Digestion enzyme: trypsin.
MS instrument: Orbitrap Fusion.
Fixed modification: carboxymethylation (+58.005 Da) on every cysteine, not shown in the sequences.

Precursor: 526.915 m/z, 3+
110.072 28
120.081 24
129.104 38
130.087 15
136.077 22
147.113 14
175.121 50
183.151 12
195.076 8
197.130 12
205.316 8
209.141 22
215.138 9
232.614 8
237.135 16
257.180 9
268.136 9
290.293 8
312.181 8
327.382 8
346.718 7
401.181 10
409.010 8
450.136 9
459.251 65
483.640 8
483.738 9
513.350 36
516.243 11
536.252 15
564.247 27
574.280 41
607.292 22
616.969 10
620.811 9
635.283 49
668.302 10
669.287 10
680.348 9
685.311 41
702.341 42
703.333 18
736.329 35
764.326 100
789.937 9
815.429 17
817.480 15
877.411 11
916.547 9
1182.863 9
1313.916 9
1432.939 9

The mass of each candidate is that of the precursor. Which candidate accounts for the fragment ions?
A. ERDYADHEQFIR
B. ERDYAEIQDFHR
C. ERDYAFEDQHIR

B

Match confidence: firm, 99%
Fragment annotation:
  175.121 y1+
  312.181 y2+
  459.251 y3+
  574.280 y4+
  702.341 y5+
  815.429 y6+
  401.181 b3+
  564.247 b4+
  635.283 b5+
  764.326 b6+
  877.411 b7+
  685.311 y5-NH3+
  536.252 a4+
  607.292 a5+
  736.329 a6+
  110.072 Imm-H
  120.081 Imm-F
  136.077 Imm-Y